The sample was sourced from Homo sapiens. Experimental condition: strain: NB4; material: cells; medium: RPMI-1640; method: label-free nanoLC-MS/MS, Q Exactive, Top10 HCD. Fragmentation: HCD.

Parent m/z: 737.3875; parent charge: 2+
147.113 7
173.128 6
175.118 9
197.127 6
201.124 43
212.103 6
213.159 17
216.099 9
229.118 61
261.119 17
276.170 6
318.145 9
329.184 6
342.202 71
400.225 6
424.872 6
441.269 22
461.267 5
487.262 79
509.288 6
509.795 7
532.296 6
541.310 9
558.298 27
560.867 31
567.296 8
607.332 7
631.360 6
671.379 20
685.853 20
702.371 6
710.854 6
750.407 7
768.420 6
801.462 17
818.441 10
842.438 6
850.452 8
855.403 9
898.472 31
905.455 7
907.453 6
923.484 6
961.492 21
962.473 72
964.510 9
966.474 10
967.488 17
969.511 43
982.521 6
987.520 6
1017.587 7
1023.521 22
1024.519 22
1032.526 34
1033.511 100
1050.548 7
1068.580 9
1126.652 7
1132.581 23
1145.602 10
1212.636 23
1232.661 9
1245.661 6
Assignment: DILVAGSM(ox)LAPGGTR
Estimated confidence: confident
Modified residues: oxidation on M8
Formula: C62H108N18O21S
Theoretical neutral mass: 1472.7657 Da
Error: -3.6 ppm
Share of listed intensity explained: 59%
Protein's organism: Homo sapiens
Precursor neutral mass: 1472.760 Da
Order taken from the database: D1-I2, S7-M8, P11-G13
Fragment assignments: 1033.51 [y11]; 487.26 [y5]; 962.47 [y10]; 342.20 [b3]; 229.12 [b2]; 969.51 [b10-18]; 201.12 [a2]; 898.47 [b9-18]; 558.30 [y6]; 1132.58 [y12]; 441.27 [b4]; 671.38 [y7]; 213.16 [internal LV]; 216.10 [internal AGS]; 1068.58 [y12-64]; 175.12 [y1]; 905.46 [y9]; 987.52 [b10]; 276.17 [y2]; 212.10 [internal PGG]; 1245.66 [y13]